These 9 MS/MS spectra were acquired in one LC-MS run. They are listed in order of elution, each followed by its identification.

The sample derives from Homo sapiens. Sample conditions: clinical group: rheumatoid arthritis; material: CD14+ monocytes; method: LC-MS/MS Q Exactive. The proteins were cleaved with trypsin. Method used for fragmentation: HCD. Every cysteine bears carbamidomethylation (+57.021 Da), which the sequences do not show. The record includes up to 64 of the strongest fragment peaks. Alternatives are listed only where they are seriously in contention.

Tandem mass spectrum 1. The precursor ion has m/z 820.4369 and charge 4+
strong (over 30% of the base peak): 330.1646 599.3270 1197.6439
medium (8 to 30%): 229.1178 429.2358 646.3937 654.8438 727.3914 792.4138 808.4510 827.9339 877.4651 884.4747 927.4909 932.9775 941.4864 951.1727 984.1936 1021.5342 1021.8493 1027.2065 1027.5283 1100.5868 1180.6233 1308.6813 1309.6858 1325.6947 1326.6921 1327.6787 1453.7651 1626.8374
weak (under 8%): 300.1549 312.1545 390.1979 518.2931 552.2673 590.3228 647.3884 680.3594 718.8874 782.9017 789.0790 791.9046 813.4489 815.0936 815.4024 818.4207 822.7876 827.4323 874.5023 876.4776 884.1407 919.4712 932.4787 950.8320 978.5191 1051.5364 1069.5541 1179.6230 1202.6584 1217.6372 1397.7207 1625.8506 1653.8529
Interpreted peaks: 390.1979: y3, 518.2931: y4, 646.3937: y5, 874.5023: y7, 1100.5868: y9, 1197.6439: y10, 599.3270: y10^2, 1325.6947: y11, 727.3914: y12^2, 813.4489: y14^2, 884.1407: y24^3, 950.8320: y26^3, 330.1646: b3, 429.2358: b4, 1653.8529: b16, 827.4323: b16^2, 1179.6230: y10-18, 1180.6233: y10-17, 590.3228: y10-18^2, 1308.6813: y11-17, 654.8438: y11-17^2, 718.8874: y12-17^2, 312.1545: b3-18, 818.4207: b16-18^2, 1625.8506: a16, 229.1178: internal-VE, 300.1549: internal-EVA, 552.2673: internal-PPEID, 680.3594: internal-PPEIDK, 884.4747: y24^3 iso1, 1309.6858: y11-17 iso1
ID: TVEVAEGEAVRTPQSVTAKQPPEIDKKNEK
Confidence in the match: 90%
Monoisotopic mass: 3277.7154 Da
Cleavages seen: 12 of 29

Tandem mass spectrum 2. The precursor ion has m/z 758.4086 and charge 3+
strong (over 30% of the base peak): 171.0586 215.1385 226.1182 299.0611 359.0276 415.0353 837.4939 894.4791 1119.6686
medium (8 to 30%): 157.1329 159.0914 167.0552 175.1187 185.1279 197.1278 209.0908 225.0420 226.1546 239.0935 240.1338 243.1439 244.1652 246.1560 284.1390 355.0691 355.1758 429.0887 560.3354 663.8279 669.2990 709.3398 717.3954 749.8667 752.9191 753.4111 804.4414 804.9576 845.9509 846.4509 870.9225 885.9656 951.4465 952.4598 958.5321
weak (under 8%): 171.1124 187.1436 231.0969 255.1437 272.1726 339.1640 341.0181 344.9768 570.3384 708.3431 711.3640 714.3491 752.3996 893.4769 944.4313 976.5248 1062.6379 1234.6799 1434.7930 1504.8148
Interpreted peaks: 175.1187: y1, 272.1726: y2, 570.3384: y5, 837.4939: y8, 1062.6379: y10, 1119.6686: y11, 560.3354: y11^2, 1234.6799: y12, 717.3954: y14^2, 1504.8148: y15, 752.9191: y15^2, 845.9509: y16^2, 894.4791: y17^2, 958.5321: y18^2, 243.1439: b4^2, 255.1437: y2-17, 885.9656: y17-17^2, 339.1640: b3-18, 215.1385: a2, 752.3996: precursor-17^3, 355.1758: internal-PWA, 669.2990: internal-PWAAQD, 159.0914: immonium W, 846.4509: y16^2 iso1
ID: ELNKPWAAQDGPKPGLGLQPR at M+1
Confidence in the match: 85%
Other contenders: other - 15%
Monoisotopic mass: 2271.2124 Da
Cleavages seen: 12 of 20

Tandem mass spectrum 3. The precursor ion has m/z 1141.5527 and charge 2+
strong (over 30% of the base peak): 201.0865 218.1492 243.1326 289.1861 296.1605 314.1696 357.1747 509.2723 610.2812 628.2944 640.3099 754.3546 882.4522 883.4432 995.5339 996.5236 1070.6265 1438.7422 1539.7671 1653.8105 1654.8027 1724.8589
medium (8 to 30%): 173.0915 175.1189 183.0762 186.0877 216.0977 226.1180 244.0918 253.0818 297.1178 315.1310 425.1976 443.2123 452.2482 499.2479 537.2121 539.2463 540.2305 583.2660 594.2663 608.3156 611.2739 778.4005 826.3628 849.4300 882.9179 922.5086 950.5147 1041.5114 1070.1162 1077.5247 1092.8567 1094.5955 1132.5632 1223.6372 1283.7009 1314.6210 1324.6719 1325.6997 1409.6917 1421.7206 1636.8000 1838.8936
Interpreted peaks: 218.1492: y2, 289.1861: y3, 452.2482: y4, 509.2723: y5, 640.3099: y6, 754.3546: y7, 882.4522: y8, 995.5339: y9, 1094.5955: y10, 1223.6372: y11, 1324.6719: y12, 1438.7422: y13, 1539.7671: y14, 1653.8105: y15, 1724.8589: y16, 1838.8936: y17, 201.0865: b2, 314.1696: b3, 443.2123: b4, 628.2944: b6, 1421.7206: y13-17, 1636.8000: y15-17, 183.0762: b2-18, 296.1605: b3-18, 425.1976: b4-18, 539.2463: b5-18, 540.2305: b5-17, 610.2812: b6-18, 611.2739: b6-17, 826.3628: b8-17, 173.0915: a2, 1132.5632: precursor-17^2, 186.0877: internal-NA, 216.0977: internal-NT, 243.1326: internal-LE, 244.0918: internal-EN, 297.1178: internal-ENA-18, 315.1310: internal-ENA, 357.1747: internal-LEN, 1654.8027: y15 iso1
ID: EALENANTNTEVLKNMGYAAK at M+1
Confidence in the match: 85%
Other contenders: EALENAN[+0.9840]TNTEVLKNMGYAAK - 5%
Monoisotopic mass: 2280.1056 Da
Cleavages seen: 18 of 20

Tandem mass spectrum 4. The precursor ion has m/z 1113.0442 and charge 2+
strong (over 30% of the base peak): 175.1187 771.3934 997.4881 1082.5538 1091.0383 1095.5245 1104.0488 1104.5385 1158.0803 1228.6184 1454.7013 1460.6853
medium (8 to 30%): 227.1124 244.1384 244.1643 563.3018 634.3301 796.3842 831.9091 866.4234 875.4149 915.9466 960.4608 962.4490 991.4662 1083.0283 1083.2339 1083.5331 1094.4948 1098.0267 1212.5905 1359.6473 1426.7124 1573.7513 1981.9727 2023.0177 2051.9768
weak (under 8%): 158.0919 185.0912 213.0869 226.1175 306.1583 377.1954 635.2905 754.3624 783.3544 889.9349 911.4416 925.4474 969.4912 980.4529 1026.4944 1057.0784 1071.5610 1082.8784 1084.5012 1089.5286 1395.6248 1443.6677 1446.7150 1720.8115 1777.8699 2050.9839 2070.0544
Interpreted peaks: 175.1187: y1, 306.1583: y2, 377.1954: y3, 563.3018: y5, 634.3301: y6, 771.3934: y7, 997.4881: y9, 1212.5905: y11, 1359.6473: y12, 1460.6853: y13, 1573.7513: y14, 1777.8699: y16, 1981.9727: y18, 991.4662: y18^2, 244.1384: b2, 1228.6184: b11, 1454.7013: b13, 796.3842: b14^2, 831.9091: b15^2, 875.4149: b16^2, 960.4608: b18^2, 2050.9839: b19, 158.0919: y1-17, 754.3624: y7-17, 980.4529: y9-17, 1094.4948: y10-17, 1443.6677: y13-17, 227.1124: b2-17, 635.2905: b6-17, 866.4234: b16-18^2, 915.9466: b17-18^2, 1426.7124: a13, 1104.0488: precursor-18^2, 1104.5385: precursor-17^2, 2051.9768: b19 iso1
ID: SRGFGFITFTNPEHASVAMR
Confidence in the match: 99%
Monoisotopic mass: 2224.0848 Da
Cleavages seen: 14 of 19

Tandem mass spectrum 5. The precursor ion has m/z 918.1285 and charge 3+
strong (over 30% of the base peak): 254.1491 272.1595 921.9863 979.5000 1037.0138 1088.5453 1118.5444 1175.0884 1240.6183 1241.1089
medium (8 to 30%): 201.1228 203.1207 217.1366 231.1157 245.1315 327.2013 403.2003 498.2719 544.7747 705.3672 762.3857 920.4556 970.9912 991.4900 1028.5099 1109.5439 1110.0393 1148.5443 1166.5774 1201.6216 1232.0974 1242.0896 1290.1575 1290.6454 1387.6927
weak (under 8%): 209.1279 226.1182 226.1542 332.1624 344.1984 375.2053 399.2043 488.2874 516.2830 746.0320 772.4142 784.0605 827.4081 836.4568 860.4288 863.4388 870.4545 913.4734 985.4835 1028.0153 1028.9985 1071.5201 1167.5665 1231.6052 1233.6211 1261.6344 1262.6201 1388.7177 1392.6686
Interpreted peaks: 705.3672: y6, 762.3857: y7, 863.4388: y8, 920.4556: y9, 991.4900: y10, 1088.5453: y11, 544.7747: y11^2, 1201.6216: y12, 1387.6927: y13, 772.4142: y14^2, 836.4568: y15^2, 921.9863: y17^2, 979.5000: y18^2, 1037.0138: y19^2, 1118.5444: y20^2, 1175.0884: y21^2, 1240.6183: y22^2, 827.4081: y22^3, 860.4288: y23^3, 272.1595: b3, 403.2003: b4, 516.2830: b5, 1071.5201: y11-17, 913.4734: y17-17^2, 970.9912: y18-17^2, 1028.0153: y19-18^2, 1028.5099: y19-17^2, 1109.5439: y20-18^2, 1110.0393: y20-17^2, 1166.5774: y21-17^2, 1231.6052: y22-18^2, 1232.0974: y22-17^2, 254.1491: b3-18, 498.2719: b5-18, 375.2053: a4, 488.2874: a5, 201.1228: internal-TV, 203.1207: internal-VM-28, 217.1366: internal-ML-28, 226.1182: internal-PQ, 231.1157: internal-VM, 245.1315: internal-ML, 332.1624: internal-TVM, 344.1984: internal-VML
ID: ATVMLYDDGNKRWLPAGTGPQAFSR at M+1
Confidence in the match: 90%
Monoisotopic mass: 2750.3599 Da
Cleavages seen: 17 of 24

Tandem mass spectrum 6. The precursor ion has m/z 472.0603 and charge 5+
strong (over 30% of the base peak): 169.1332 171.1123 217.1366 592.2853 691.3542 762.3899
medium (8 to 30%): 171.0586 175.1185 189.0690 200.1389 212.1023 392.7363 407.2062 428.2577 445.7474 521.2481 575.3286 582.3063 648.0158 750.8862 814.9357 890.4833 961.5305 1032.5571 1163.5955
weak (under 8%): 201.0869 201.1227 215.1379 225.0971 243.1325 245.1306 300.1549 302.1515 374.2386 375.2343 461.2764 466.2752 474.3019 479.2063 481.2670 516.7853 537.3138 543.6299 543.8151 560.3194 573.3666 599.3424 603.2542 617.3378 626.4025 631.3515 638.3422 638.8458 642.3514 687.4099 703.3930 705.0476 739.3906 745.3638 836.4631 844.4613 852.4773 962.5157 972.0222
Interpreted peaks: 175.1185: y1, 407.2062: y3, 521.2481: y4, 592.2853: y5, 691.3542: y6, 762.3899: y7, 890.4833: y8, 445.7474: y8^2, 961.5305: y9, 481.2670: y9^2, 1032.5571: y10, 516.7853: y10^2, 1163.5955: y11, 582.3063: y11^2, 638.8458: y12^2, 750.8862: y14^2, 814.9357: y15^2, 543.6299: y15^3, 648.0158: y18^3, 245.1306: b2, 302.1515: b3, 745.3638: y7-17, 962.5157: y18-18^2, 217.1366: a2, 171.1123: internal-GL, 189.0690: internal-MG, 200.1389: internal-AK, 201.0869: internal-EA, 215.1379: internal-LE-28, 225.0971: internal-SH, 243.1325: internal-LE, 300.1549: internal-GLE, 466.2752: internal-LKSH
ID: LMGLEALKSHIMAAKAVANTMR
Confidence in the match: 99%
Monoisotopic mass: 2355.2589 Da
Cleavages seen: 16 of 21

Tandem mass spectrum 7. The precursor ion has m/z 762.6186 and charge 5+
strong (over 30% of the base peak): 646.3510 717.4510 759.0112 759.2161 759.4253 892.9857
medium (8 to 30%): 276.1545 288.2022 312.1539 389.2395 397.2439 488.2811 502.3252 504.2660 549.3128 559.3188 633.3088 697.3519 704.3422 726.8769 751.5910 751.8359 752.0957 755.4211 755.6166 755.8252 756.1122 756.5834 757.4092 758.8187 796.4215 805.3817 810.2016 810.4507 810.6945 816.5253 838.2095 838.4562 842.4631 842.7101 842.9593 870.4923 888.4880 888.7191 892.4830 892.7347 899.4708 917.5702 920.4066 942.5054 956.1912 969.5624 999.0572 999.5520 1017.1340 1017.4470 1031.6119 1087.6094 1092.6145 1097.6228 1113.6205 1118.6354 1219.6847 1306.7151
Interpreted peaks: 276.1545: y2, 389.2395: y3, 502.3252: y4, 717.4510: y6, 816.5253: y7, 917.5702: y8, 1031.6119: y9, 1118.6354: y10, 1219.6847: y11, 1306.7151: y12, 942.5054: y17^2, 999.0572: y18^2, 1113.6205: y20^2, 899.4708: y24^3, 956.1912: y26^3, 999.5520: b10, 842.4631: b16^2, 312.1539: b3-17, 697.3519: b7-18, 796.4215: b8-18, 726.8769: b14-17^2, 758.8187: precursor-18^5, 759.0112: precursor-17^5, 759.2161: precursor-17^5 iso1, 842.9593: b16^2 iso1
ID: QISLEGSVKGIQNDLTKLSKYQASTSNTVSKLLEK at M+1
Confidence in the match: 85%
Other contenders: other - 15%
Monoisotopic mass: 3807.0629 Da
Cleavages seen: 17 of 34

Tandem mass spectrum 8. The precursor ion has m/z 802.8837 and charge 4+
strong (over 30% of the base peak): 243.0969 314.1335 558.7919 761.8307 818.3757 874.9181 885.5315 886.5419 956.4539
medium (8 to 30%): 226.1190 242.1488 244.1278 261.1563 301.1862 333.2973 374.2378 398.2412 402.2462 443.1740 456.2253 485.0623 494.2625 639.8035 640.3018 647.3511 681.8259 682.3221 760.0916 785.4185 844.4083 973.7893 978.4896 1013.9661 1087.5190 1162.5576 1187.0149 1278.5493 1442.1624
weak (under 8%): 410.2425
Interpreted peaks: 402.2462: y3, 494.2625: y8^2, 558.7919: y9^2, 681.8259: y11^2, 761.8307: y12^2, 818.3757: y13^2, 874.9181: y14^2, 956.4539: y15^2, 1013.9661: y16^2, 1087.5190: y17^2, 242.1488: b2, 973.7893: b24^3, 844.4083: b7-18, 639.8035: b11-18^2, 640.3018: b11-17^2, 682.3221: y11^2 iso1
ID: QITKEDFATFDYILCMDESNLRDLNR at M+1
Confidence in the match: 90%
Monoisotopic mass: 3206.5012 Da
Cleavages seen: 12 of 25

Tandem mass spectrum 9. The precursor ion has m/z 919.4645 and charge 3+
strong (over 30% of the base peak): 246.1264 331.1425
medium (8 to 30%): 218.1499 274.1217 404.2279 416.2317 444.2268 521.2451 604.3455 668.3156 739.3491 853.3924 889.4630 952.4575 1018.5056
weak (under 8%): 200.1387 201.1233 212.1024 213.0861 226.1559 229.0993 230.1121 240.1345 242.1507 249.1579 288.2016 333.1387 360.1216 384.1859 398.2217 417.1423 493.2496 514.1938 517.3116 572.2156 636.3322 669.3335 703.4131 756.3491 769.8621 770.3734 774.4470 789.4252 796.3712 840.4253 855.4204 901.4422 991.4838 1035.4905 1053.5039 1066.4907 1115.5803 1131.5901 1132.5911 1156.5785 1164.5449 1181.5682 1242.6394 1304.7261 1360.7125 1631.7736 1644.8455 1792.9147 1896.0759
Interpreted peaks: 218.1499: y2, 404.2279: y3, 517.3116: y4, 604.3455: y5, 703.4131: y6, 774.4470: y7, 889.4630: y8, 1018.5056: y9, 1131.5901: y10, 1360.7125: y12, 1644.8455: y15, 1156.5785: y21^2, 274.1217: b2, 331.1425: b3, 444.2268: b4, 991.4838: b18^2, 200.1387: y2-18, 201.1233: y2-17, 1242.6394: y11-17, 739.3491: b7-17, 1164.5449: b11-18, 246.1264: a2, 416.2317: a4, 212.1024: internal-PN, 230.1121: internal-TQ, 242.1507: internal-QI, 384.1859: internal-PNTA, 521.2451: internal-PNTAH, 668.3156: internal-PNTAHF, 1132.5911: y10 iso1
ID: CLGIPNTAHFANVTQIEDAVSLWAK at M+1
Confidence in the match: 90%
Monoisotopic mass: 2754.3799 Da
Cleavages seen: 14 of 24